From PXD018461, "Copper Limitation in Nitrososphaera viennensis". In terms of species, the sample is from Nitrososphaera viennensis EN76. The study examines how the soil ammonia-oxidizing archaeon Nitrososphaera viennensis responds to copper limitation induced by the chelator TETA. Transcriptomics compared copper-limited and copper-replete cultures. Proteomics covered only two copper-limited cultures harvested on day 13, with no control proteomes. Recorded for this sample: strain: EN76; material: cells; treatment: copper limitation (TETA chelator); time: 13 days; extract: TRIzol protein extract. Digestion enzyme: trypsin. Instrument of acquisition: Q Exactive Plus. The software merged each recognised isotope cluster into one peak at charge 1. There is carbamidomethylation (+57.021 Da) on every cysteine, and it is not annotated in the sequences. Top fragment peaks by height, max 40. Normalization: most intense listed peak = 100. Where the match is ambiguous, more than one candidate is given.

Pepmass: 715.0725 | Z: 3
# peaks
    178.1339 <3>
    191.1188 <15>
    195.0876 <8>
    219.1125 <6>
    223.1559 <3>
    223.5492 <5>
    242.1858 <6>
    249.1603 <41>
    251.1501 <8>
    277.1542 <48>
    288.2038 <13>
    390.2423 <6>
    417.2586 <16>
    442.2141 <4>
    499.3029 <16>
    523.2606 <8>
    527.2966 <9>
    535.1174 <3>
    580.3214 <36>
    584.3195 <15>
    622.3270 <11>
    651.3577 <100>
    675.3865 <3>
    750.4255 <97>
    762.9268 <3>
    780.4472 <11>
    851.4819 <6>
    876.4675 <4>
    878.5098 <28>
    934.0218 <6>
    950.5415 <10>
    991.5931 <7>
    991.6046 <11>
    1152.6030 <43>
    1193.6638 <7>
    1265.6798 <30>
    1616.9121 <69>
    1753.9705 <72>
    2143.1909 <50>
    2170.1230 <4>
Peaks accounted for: y(4) at 417.2586; y(5) at 580.3214; y(6) at 651.3577; y(7) at 750.4255; y(8) at 878.5098; y(9) at 991.6046; y(11) at 1193.6638; y(13)^2+ at 675.3865; y(15)^2+ at 780.4472; y(16) at 1616.9121; y(17) at 1753.9705; y(18)^2+ at 934.0218; b(2) at 277.1542; b(3) at 390.2423; b(4) at 527.2966; b(5) at 584.3195; b(8) at 851.4819; b(9) at 950.5415; b(11) at 1152.6030; b(12) at 1265.6798; a(2) at 249.1603; a(4) at 499.3029; prec at 2143.1909; int HG at 195.0876; int LH-CO at 223.1559; int LK at 242.1858; int LH at 251.1501
Putative peptide: IYLHGPIGVSDLKVAYGGRK [almost certain, 99%]
Modified residues: none
Elemental formula: C99H159N27O26
Matched intensity: 90%
Bond coverage: 13 of 19
Protein match: Small ribosomal subunit protein eS19 (rps19e, A0A060HNG4)
Location: 62-81
Measured neutral mass: 2142.196 Da